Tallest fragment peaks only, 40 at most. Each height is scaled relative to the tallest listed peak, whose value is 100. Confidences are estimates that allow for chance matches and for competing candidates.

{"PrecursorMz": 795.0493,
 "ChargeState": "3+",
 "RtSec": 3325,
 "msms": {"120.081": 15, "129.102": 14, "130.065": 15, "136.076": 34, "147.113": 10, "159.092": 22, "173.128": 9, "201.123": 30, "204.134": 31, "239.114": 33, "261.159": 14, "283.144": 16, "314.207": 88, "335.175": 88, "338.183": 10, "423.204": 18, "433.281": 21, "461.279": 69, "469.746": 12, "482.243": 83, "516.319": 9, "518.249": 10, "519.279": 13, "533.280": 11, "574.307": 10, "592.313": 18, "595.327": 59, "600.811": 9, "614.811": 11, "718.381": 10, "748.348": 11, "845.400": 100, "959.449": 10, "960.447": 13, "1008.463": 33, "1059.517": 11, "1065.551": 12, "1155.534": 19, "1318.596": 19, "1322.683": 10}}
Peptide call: THVDKQAWVYFYPTEDQQK, almost certain, 99%
Theoretical neutral mass: 2382.1281 Da; Protein: Inter-alpha-trypsin inhibitor heavy chain 3b, tandem duplicate 1 (LOC127372346, A0A8P4KPX1); Protein positions: 199-217; Neutral mass: 2382.126 Da; Stretches of unproven order: T1-H2, D4-V9, T14-Q18
Fragment ions: F immonium = 120.081; y1-H2O = 129.102; Y immonium = 136.076; y1 = 147.113; W immonium = 159.092; b2 = 239.114; b3 = 338.183; y7^2 = 423.204; b9^2 = 533.280; b10^2 = 614.811; y6 = 748.348; y7 = 845.400; y8 = 1008.463; b9 = 1065.551; y9 = 1155.534; y10 = 1318.596

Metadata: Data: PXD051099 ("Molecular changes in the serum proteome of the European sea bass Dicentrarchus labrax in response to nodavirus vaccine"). The sample material stems from Dicentrarchus labrax. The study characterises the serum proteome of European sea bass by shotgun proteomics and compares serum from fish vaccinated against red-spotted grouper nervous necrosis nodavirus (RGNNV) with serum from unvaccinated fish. Sample conditions: material: blood serum. Proteolytic enzyme: trypsin. Which instrument? Orbitrap Exploris 480.